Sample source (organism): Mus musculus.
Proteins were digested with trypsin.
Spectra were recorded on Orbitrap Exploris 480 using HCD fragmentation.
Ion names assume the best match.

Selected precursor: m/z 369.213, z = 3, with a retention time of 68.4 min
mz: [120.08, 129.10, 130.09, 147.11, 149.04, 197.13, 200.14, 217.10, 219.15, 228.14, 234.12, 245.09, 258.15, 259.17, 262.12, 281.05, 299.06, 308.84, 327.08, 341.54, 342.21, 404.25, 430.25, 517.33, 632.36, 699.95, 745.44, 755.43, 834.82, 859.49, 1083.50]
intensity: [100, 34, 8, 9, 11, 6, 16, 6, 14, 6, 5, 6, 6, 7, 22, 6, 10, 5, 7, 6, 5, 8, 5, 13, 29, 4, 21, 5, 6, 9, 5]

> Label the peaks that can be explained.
{"imm. F": 120.08, "y1-H2O": 129.10, "y1-NH3": 130.09, "y1": 147.11, "NI-CO internal": 200.14, "a2": 219.15, "NI internal": 228.14, "FN-CO internal": 234.12, "y2-H2O": 258.15, "y4²⁺": 259.17, "FN internal": 262.12, "y3": 404.25, "y7²⁺": 430.25, "y4": 517.33, "y5": 632.36, "y6": 745.44, "y7": 859.49}

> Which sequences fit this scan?
- VFNIDLKEK (99%)

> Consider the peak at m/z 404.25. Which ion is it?
Assignment for m/z 404.25: y3, i.e. the last 3 residues (KEK), charge 1+.

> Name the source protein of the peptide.
Interferon-activable protein 205-A (Ifi205a, Q8CGE8), residues 247 to 255; it is shared, with other genes numbering 2.